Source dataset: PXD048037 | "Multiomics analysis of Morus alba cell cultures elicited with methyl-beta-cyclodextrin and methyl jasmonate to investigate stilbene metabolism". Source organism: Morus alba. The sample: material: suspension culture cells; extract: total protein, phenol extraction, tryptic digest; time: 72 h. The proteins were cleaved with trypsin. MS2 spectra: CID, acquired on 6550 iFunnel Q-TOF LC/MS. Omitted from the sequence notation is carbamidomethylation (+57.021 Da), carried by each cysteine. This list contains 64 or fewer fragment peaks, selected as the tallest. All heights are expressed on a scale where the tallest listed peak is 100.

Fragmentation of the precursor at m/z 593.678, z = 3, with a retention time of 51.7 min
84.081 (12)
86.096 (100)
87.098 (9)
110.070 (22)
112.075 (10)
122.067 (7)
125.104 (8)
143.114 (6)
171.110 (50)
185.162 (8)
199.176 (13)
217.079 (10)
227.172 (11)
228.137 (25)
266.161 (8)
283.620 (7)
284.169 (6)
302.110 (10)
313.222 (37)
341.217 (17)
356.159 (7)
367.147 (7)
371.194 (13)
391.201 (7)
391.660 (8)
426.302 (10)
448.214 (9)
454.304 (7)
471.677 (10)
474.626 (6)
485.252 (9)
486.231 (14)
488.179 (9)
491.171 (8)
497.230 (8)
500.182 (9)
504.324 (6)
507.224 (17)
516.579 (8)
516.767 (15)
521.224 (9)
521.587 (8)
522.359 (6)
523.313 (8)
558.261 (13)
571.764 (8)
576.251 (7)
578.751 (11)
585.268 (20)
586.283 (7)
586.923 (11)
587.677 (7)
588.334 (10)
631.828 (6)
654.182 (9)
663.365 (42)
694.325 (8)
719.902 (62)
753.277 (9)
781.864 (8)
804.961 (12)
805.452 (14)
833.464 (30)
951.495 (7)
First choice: LGGLLISRPVDSSLSHK (prob. 0.90)
Formula: C78H135N23O24; Monoisotopic mass: 1778.0050 Da; Source protein: Glycine-rich protein (L484_021067, W9R1K2); Residues whose order the peaks leave open: I6-R8, P9-S15, H16-K17
Peaks accounted for:
84.081 imm K-17
86.096 imm L/I
87.098 imm L/I+i
110.070 imm H
171.110 b2
227.172 int(LL)
228.137 b3
266.161 y2-18
284.169 y2
313.222 a4
341.217 b4
454.304 b5
485.252 y9^2
587.677 p-18^3
663.365 y12^2
719.902 y13^2
804.961 y15^2
833.464 y16^2
951.495 y9-18